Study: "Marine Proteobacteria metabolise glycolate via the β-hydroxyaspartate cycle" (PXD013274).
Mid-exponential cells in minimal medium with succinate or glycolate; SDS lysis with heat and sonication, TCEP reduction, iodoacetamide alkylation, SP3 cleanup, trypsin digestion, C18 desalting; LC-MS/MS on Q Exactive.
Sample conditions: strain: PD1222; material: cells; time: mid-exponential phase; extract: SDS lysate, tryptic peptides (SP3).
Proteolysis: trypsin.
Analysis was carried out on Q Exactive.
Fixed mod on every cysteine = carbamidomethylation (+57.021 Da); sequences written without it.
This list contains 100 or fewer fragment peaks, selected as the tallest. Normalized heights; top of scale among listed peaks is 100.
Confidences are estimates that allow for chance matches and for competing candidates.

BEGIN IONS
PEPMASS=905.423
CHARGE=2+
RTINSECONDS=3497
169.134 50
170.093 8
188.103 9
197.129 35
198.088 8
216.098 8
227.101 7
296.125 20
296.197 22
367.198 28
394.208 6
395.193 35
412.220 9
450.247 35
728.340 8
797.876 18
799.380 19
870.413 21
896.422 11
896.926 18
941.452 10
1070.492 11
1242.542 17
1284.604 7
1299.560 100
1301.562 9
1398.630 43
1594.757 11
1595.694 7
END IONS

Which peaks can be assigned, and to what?
ion	m/z
y4	450.25
y6	728.34
y7	799.38
y8	870.41
y9	941.45
y10	1070.49
y12	1242.54
y13	1299.56
y14	1398.63
y16	1594.76
y16++	797.88
b2	216.10
b4	412.22
b2-H2O	198.09
b3-NH3	296.13
b4-H2O	394.21
b4-NH3	395.19
a2	188.10
prec-H2O++	896.42
int(PV-CO)	169.13
int(PV)	197.13
int(PVV)	296.20
prec-H2O++ M+1	896.93

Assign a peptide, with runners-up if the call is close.
QSPVVGGDEAAAYDAGFR
Reliability: 99%